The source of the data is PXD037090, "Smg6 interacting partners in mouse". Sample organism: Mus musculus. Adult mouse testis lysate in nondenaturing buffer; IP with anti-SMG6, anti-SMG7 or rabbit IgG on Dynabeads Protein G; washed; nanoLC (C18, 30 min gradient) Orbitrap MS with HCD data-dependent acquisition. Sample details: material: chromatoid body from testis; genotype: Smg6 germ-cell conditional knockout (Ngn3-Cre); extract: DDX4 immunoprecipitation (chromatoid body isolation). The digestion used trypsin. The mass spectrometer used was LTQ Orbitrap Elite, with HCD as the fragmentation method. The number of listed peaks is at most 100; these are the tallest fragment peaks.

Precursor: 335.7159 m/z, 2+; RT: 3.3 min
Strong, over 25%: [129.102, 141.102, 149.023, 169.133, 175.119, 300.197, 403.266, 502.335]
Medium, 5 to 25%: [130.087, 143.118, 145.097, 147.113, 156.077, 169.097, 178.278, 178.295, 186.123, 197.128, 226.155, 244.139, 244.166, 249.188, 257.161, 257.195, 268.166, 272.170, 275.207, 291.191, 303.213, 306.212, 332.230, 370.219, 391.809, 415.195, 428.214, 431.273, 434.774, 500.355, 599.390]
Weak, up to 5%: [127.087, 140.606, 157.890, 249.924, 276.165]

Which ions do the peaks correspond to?
y6^2+ (300.197) | y1-H2O (129.102) | y5 (502.335) | y4 (403.266) | a2 (141.102) | internal-PV-CO (169.133) | b2 (169.097) | y6 (599.390) | y1 (147.113) | internal-GK (186.123) | y3 (332.230) | internal-PV (197.128) | y1-NH3 (130.087) | internal-AGK (257.161) | b3 (268.166) | y2 (275.207) | y2-H2O (257.195)

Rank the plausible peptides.
APVAGKK, probability 0.98

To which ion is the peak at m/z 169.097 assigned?
m/z 169.097 represents b2, namely the first 2 residues (AP), charge 1+.

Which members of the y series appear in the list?
y1, y2, y3, y4, y5 and y6.

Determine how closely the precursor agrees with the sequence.
Theory gives m/z 335.7160; the error is then -0.2 ppm.